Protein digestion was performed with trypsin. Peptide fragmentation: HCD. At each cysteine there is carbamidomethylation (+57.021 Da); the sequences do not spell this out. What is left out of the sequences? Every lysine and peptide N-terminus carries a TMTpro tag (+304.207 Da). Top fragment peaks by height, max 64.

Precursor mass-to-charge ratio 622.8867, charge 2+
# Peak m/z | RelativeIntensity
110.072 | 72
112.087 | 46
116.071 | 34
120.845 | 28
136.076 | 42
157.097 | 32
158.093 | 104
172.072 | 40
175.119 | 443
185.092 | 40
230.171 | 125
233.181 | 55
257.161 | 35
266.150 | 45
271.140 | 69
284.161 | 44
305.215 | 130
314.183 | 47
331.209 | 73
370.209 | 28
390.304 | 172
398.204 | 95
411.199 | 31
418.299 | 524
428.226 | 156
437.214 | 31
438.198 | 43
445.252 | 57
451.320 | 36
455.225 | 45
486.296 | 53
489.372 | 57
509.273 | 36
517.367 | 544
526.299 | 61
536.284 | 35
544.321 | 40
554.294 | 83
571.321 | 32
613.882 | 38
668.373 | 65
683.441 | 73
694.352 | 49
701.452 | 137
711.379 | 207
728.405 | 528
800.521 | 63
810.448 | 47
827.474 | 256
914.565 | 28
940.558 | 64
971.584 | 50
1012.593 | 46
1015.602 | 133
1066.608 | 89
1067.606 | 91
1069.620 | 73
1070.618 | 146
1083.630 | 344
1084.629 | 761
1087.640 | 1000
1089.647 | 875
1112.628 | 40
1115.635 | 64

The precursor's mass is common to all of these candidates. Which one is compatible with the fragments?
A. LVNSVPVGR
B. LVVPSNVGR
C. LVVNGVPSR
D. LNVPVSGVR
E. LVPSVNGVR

Candidate E. For the b and y ions, the match counts are 7 for A, 9 for B, 5 for C, 6 for D and 12 for E.

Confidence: confident
Fragment assignments: 175.119: y1 | 331.209: y3 | 445.252: y4 | 544.321: y5 | 728.405: y7 | 827.474: y8 | 418.299: b1 | 517.367: b2 | 701.452: b4 | 800.521: b5 | 914.565: b6 | 971.584: b7 | 158.093: y1-17 | 257.161: y2-17 | 314.183: y3-17 | 428.226: y4-17 | 711.379: y7-17 | 810.448: y8-17 | 683.441: b4-18 | 390.304: a1 | 489.372: a2 | 613.882: prec-18(2+) | 157.097: int. GV | 172.072: int. NG | 185.092: int. PS | 266.150: int. VPS-18 | 271.140: int. VNG | 284.161: int. VPS | 370.209: int. VNGV | 398.204: int. PSVN | 455.225: int. PSVNG | 554.294: int. PSVNGV | 112.087: R-17 immonium | 305.215: whole tag